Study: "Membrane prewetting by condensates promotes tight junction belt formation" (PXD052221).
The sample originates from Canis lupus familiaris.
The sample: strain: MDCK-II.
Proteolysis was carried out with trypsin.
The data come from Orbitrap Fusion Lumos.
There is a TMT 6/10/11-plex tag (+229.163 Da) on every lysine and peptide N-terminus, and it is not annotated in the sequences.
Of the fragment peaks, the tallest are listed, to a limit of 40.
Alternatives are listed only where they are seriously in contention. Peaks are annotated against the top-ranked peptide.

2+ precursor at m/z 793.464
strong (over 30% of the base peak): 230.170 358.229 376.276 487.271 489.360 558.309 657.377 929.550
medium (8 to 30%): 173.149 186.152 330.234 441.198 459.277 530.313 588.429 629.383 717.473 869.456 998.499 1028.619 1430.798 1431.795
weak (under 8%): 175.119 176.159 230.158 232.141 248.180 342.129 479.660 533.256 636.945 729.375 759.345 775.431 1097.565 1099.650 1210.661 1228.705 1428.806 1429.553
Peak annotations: 376.276 -> y1+ +K; 489.360 -> y2+ +I; 588.429 -> y3+ +V; 717.473 -> y4+ +E; 929.550 -> y6+ +PD; 1028.619 -> y7+ +V; 1099.650 -> y8+ +A; 1228.705 -> y9+ +E; 358.229 -> b1+ +Q; 487.271 -> b2+ +E; 558.309 -> b3+ +A; 657.377 -> b4+ +V; 869.456 -> b6+ +PD; 998.499 -> b7+ +E; 1097.565 -> b8+ +V; 1210.661 -> b9+ +I; 330.234 -> a1+; 459.277 -> a2+; 530.313 -> a3+; 629.383 -> a4+; 342.129 -> PDE internal; 441.198 -> VPDE internal; 230.170 -> tag ion
Best candidate: QEAVPDEVIK
Confidence: near certain
Lower-ranked matches: none
Mods: only the fixed ones
Molecular formula: C65[13C]8H122N14[15N]2O22
Calculated monoisotopic mass: 1584.9129 Da
Matched intensity: 84%
Bonds covered: 8 of 9
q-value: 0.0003
Order taken from the database: P5-D6